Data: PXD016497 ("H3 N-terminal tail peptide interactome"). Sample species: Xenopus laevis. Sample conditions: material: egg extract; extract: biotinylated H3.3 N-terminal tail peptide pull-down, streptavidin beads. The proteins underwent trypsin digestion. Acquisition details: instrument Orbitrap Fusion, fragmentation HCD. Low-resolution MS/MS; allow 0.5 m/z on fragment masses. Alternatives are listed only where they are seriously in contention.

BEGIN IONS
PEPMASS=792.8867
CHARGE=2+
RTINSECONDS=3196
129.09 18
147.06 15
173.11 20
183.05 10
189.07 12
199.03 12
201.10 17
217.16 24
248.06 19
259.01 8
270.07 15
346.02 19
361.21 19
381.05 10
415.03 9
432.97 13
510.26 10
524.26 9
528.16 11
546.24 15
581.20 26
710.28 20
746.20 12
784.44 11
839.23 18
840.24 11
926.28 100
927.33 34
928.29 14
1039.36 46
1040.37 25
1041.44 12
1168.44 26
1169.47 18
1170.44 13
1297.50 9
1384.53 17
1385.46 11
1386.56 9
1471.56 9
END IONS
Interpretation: LSSEELSEEGYLTK, 0.99
Formula: C68H109N15O28 | Monoisotopic mass: 1583.7566 Da | Precursor mass error: +1.4 ppm | Observed mass: 1583.759 Da | Order not shown by the fragments: none
Explained peaks: [(926.28, "y8"), (1039.36, "y9"), (927.33, "y8 isotope"), (1168.44, "y10"), (581.20, "y5"), (1040.37, "y9 isotope"), (710.28, "y6"), (173.11, "a2"), (248.06, "y2"), (361.21, "y3"), (839.23, "y7"), (1169.47, "y10 isotope"), (129.09, "y1-H2O"), (201.10, "b2"), (1384.53, "y12"), (546.24, "b5"), (147.06, "y1"), (270.07, "b3-H2O"), (746.20, "b7"), (528.16, "b5-H2O"), (840.24, "y7 isotope"), (1385.46, "y12 isotope"), (183.05, "b2-H2O"), (1471.56, "y13"), (1297.50, "y11"), (524.26, "y4")]